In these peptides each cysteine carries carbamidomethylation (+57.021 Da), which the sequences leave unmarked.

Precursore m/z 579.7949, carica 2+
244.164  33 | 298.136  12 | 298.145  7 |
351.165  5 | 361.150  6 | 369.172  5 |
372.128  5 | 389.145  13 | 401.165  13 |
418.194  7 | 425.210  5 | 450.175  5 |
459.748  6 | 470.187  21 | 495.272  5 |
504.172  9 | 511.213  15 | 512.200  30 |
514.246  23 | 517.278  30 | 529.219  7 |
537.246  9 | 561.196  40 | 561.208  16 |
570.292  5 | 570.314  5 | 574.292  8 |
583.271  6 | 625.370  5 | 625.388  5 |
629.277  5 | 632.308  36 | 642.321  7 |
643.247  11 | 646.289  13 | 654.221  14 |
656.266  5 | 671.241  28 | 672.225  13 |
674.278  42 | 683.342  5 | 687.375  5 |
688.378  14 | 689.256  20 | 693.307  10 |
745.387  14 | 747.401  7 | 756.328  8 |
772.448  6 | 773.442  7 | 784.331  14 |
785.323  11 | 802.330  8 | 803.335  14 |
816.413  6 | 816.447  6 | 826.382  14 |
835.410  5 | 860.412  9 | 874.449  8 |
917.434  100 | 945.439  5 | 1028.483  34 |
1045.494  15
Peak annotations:
244.164,y2
389.145,internal LDC
401.165,internal GDLD
504.172,internal DLDC
514.246,y9-H2O 2+
517.278,y4
632.308,y5
745.387,y6
784.331,b7-H2O
802.330,b7
860.412,y7
917.434,y8
1045.494,y9
Sequences that fit:
- IQGDLDCIPK | 99%
Modifications: only the fixed ones
Calculated mass: 1157.5751 Da
Precursor mass error: +0.2 ppm
Share of listed intensity explained: 36%
Backbone bonds with an ion: 8 of 9
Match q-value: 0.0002
Observed mass: 1157.575 Da

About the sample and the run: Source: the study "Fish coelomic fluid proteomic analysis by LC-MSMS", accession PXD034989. Proteins were digested with trypsin. Tandem mass spectra were obtained on timsTOF Pro.